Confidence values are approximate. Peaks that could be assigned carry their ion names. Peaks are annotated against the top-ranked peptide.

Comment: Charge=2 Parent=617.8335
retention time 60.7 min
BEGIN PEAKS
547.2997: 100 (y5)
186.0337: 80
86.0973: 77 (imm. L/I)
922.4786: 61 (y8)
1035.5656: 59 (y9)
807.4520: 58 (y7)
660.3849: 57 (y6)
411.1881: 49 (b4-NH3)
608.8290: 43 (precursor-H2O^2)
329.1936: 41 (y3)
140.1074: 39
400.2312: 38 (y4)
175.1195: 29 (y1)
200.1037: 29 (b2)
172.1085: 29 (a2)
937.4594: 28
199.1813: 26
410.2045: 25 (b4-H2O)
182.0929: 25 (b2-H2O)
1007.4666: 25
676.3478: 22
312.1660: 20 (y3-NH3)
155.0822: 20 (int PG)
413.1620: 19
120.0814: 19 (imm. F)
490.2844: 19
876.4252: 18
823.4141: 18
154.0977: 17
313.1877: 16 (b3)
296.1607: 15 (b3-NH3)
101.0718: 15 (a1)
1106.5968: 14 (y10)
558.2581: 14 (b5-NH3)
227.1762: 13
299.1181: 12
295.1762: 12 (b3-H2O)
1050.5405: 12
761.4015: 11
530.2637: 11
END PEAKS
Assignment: QALDFIFAPGR (99%)
Monoisotopic mass: 1233.6506 Da
Precursor mass error: +1.5 ppm
Explained intensity: 70%
Backbone bonds with an ion: 9 of 10
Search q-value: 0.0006
Protein match: Aspartate beta-hydroxylase domain-containing protein 2 (ASPHD2, Q6ICH7)
Location: 359-369
Taxon: Homo sapiens

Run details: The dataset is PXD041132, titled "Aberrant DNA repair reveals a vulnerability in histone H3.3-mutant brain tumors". In terms of species, the sample is from Homo sapiens. The sample: strain: U2OS; material: cells (histone gel bands from total extract). The proteins underwent trypsin digestion. Recorded with HCD fragmentation (instrument: Q Exactive HF).